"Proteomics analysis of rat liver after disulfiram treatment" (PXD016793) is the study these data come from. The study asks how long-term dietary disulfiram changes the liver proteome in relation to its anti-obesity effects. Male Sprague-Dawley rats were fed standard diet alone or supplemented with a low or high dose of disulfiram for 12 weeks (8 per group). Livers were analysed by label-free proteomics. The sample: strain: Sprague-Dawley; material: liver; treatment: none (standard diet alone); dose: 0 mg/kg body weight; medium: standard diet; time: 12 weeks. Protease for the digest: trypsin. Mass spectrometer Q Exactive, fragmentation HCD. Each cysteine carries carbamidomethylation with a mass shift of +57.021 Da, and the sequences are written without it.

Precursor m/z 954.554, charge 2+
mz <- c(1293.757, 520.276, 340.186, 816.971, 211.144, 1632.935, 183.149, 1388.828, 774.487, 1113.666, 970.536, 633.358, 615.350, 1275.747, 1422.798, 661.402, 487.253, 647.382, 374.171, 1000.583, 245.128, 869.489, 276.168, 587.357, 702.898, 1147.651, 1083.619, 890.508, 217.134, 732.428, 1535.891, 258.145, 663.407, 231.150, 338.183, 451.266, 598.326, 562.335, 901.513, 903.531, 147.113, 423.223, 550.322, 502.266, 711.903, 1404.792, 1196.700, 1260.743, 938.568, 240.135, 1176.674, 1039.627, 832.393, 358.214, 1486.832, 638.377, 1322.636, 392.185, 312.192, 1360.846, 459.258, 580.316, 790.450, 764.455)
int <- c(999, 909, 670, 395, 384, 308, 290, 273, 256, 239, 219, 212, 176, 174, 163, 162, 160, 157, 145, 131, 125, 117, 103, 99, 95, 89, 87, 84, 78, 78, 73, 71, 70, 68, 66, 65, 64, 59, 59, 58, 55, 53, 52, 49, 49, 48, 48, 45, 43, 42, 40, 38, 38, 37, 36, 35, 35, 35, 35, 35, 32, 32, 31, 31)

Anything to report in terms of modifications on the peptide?
None to report.

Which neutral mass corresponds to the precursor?
The calculation (m/z − 1.00728) × 2 returns 1907.093 Da.

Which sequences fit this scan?
KFPLEPLITHVLPFEK [0.99]

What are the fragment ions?
147.113,y(1)
423.223,y(3)
520.276,y(4)
633.358,y(5)
732.428,y(6)
869.489,y(7)
970.536,y(8)
1083.619,y(9)
1196.700,y(10)
1293.757,y(11)
647.382,y(11)^2+
1422.798,y(12)
711.903,y(12)^2+
1535.891,y(13)
890.508,y(15)^2+
276.168,b(2)
615.350,b(5)
938.568,b(8)
1039.627,b(9)
1176.674,b(10)
1275.747,b(11)
638.377,b(11)^2+
1388.828,b(12)
1632.935,b(14)
816.971,b(14)^2+
258.145,y(2)-18
502.266,y(4)-18
1404.792,y(12)-18
702.898,y(12)-18^2+
598.326,b(5)-17
587.357,a(5)
183.149,int(PL-28)
211.144,int(PL)
217.134,int(FP-28)
245.128,int(FP)
338.183,int(THV)
340.186,int(PLE)
358.214,int(FPL)
374.171,int(PFE)
451.266,int(ITHV)
487.253,int(FPLE)
550.322,int(PLEPL)
562.335,int(PLITH)
661.402,int(PLITHV)
663.407,int(PLEPLI)

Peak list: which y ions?
y1, y3, y4, y5, y6, y7, y8, y9, y10, y11, y12, y13 and y15.